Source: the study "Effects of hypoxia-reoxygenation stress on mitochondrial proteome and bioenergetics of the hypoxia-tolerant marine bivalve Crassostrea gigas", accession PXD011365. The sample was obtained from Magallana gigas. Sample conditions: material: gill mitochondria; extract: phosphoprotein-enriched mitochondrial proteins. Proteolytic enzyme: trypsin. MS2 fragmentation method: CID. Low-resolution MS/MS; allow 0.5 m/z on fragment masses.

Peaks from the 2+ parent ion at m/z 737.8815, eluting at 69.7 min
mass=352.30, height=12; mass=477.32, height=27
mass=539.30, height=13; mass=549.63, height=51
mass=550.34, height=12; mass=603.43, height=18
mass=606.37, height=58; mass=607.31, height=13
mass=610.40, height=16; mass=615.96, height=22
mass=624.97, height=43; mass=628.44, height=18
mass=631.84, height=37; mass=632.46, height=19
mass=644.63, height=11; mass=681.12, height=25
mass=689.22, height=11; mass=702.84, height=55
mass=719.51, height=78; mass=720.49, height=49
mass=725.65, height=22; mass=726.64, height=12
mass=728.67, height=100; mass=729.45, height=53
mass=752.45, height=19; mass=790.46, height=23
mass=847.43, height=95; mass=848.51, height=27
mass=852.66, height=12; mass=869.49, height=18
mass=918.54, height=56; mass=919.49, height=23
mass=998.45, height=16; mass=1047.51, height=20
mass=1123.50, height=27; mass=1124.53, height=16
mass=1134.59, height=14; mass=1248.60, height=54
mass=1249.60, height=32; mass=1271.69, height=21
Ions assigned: 477.32 y4; 539.30 b6-H2O; 606.37 y5; 607.31 y5 iso1; 610.40 b7-H2O; 615.96 y13-H2O++; 624.97 y13++; 628.44 b7; 719.51 y6; 728.67 parent-H2O++; 790.46 y7; 847.43 y8; 848.51 y8 iso1; 869.49 b10; 918.54 y9; 919.49 y9 iso1; 998.45 b11; 1047.51 y10; 1134.59 y11; 1248.60 y13; 1249.60 y13 iso1; 1271.69 b13
What it could be:
1. LIGGSEAGAIEC(+71.04)VGK (prob. 75%)